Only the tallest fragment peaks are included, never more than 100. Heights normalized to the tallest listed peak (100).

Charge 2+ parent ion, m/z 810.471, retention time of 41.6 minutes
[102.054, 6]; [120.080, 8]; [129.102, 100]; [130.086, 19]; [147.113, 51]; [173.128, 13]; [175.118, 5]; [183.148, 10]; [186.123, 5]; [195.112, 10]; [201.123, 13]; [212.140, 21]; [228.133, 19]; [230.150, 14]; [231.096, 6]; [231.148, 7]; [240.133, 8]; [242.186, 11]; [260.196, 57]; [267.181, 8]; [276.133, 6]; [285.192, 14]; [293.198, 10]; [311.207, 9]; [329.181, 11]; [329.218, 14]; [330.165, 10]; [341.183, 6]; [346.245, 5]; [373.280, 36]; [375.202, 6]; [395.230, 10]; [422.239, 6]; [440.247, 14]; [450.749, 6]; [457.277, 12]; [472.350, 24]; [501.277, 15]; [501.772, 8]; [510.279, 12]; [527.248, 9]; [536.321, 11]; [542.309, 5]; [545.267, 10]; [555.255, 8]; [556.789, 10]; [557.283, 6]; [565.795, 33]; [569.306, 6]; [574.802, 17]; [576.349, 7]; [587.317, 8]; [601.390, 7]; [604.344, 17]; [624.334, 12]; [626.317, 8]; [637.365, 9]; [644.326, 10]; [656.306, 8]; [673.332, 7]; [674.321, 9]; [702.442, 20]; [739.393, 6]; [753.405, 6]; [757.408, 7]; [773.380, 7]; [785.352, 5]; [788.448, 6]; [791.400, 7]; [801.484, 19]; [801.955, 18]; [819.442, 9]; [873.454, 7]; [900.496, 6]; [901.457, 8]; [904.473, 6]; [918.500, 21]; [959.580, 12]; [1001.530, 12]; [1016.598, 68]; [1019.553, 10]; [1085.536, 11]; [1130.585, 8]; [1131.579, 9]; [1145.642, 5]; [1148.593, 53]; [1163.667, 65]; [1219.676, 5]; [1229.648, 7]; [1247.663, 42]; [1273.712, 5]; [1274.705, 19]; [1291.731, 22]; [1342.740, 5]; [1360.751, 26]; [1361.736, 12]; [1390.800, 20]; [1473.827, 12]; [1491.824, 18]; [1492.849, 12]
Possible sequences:
1. KTVQFGGTVTEVLLK (confidence 0.99)
Mods: none
Molecular formula: C74H126N18O22
Backbone bonds with an ion: 13 of 14
Observed mass: 1618.927 Da
Order not shown by the fragments: G7-T8
Annotation: imm E 102.05, imm F 120.08, y1-18 129.10, y1-17 130.09, y1 147.11, int. TV-28 173.13, int. TV 201.12, b2-18 212.14, int. VQ 228.13, b2 230.15, int. TE 231.10, y2-18 242.19, y2 260.20, int. QF 276.13, b3-18 311.21, int. TVQ 329.18, b3 329.22, int. VTE 330.17, y3 373.28, int. VQF 375.20, b4-17 440.25, b9-18(2+) 450.75, b4 457.28, y4 472.35, b10-18(2+) 501.28, b10-17(2+) 501.77, b10(2+) 510.28, b11-18(2+) 565.80, b11(2+) 574.80, a5 576.35, b5-17 587.32, y5 601.39, b5 604.34, b12(2+) 624.33, y12-18(2+) 637.37, y6 702.44, precursor-17(2+) 801.96, b8 819.44, b9-18 900.50, b9 918.50, y9 959.58, b10-18 1001.53, y10 1016.60, b10 1019.55, b11-18 1130.59, b11-17 1131.58, y11-18 1145.64, b11 1148.59, y11 1163.67, a12 1219.68, b12-18 1229.65, b12 1247.66, y12-18 1273.71, y12-17 1274.71, y12 1291.73, b13-18 1342.74, b13 1360.75, y13 1390.80, b14 1473.83, y14 1491.82

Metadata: Sample conditions: run type: standard. Fragmented using HCD. Sample: chemically synthesised peptides.